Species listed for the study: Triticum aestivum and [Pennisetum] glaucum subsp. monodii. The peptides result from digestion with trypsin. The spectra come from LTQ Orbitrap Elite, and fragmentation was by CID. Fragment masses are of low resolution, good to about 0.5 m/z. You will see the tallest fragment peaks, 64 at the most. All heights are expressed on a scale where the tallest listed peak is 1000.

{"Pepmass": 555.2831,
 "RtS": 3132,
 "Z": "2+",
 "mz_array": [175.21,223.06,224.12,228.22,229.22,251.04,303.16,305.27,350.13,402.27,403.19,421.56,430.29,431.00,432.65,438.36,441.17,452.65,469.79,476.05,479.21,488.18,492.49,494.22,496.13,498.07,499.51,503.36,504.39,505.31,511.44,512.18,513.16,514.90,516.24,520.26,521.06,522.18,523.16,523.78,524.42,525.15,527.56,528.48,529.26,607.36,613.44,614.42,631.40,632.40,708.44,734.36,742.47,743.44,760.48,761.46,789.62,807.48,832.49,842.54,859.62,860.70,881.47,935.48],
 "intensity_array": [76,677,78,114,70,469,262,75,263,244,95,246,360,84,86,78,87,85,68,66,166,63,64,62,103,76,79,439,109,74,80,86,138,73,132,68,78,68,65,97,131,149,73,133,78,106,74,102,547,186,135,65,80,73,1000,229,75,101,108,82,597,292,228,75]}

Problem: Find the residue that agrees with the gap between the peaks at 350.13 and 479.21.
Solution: The separation is 129.08, consistent with glutamate (E) at residue mass 129.04.

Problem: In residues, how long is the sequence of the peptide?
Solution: It contains 9 residues.

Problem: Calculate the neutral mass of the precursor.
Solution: Subtract 1.00728 from the m/z and multiply the result by 2: 1108.552 Da.

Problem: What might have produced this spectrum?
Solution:
- SYVEQTVQR (99%)

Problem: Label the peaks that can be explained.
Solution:
- y6, 760.48
- a2, 223.06
- y7, 859.62
- y5, 631.40
- b2, 251.04
- y4, 503.36
- y7++, 430.29
- y7 13C, 860.70
- b3, 350.13
- y2, 303.16
- y3, 402.27
- y6 13C, 761.46
- y5 13C, 632.40
- b4, 479.21
- b6, 708.44
- y4 13C, 504.39
- b5, 607.36
- y5-NH3, 614.42
- b7, 807.48
- y7-NH3, 842.54
- y6-H2O, 742.47
- y1, 175.21
- b8, 935.48
- y5-H2O, 613.44

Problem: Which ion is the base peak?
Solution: m/z 760.48 = y6; the last 6 residues (EQTVQR), charge 1+.